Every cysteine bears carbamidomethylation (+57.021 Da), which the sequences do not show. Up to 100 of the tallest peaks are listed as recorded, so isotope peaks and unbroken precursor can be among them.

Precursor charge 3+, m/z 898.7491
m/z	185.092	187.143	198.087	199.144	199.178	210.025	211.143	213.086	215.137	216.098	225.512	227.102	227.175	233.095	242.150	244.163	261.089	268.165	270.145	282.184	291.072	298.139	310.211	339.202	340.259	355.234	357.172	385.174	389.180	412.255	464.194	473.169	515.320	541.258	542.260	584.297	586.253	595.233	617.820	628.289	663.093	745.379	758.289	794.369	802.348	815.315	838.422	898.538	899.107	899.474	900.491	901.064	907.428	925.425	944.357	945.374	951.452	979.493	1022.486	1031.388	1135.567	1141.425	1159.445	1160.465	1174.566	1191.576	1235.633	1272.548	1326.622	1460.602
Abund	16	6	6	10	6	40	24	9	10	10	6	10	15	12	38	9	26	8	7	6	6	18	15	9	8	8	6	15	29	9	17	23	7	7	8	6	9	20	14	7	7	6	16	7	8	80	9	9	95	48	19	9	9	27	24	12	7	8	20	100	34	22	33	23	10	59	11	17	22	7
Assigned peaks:
mz,ion
464.194,y3+ +CER
595.233,y4+ +M
758.289,y5+ +Y
815.315,y6+ +G
944.357,y7+ +E
1031.388,y8+ +S
1159.445,y9+ +Q
1272.548,y10+ +L
1460.602,y12+ +ST
185.092,b2+ +SP
385.174,b4+ +AE
628.289,b6+ +DK
925.425,b9+ +PEA
1022.486,b10+ +P
1135.567,b11+ +L
617.820,b12++ +V
1141.425,y9-H2O+
907.428,b9-H2O+
187.143,internal TL-CO
198.087,internal QS-H2O
211.143,internal PL
215.137,internal TL
216.098,internal QS
227.102,internal PE
242.150,internal LQ
282.184,internal APL
298.139,internal PAE
310.211,internal PLV
541.258,internal PAEDK
Candidates:
  SPAEDKPEAPLVSTLQSEGYMCER, firm, 99%
Modifications: only the fixed ones
Calculated monoisotopic mass: 2693.2313 Da
Precursor mass error: -2.2 ppm
Intensity explained: 50%
Bonds covered: 15 of 23
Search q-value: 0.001
Protein match: Golgi-associated RAB2B interactor protein 3 (Garin3, Q5STT6)
Position in protein: 464-487
Taxon: Mus musculus
Measured neutral mass: 2693.225 Da
Order taken from the database: S1-P2, A3-E4, D5-K6, P7-A9, S13-T14, C22-R24

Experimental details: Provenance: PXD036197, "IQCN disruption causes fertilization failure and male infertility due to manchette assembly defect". The sample was taken from Mus musculus. Sample details: strain: C57BL/6J; material: testis; time: 8 weeks of age; extract: calmodulin immunoprecipitation eluate. Protease: trypsin. The instrument in this experiment was Q Exactive HF. Charge deconvolution was applied to those fragments whose charge was readable.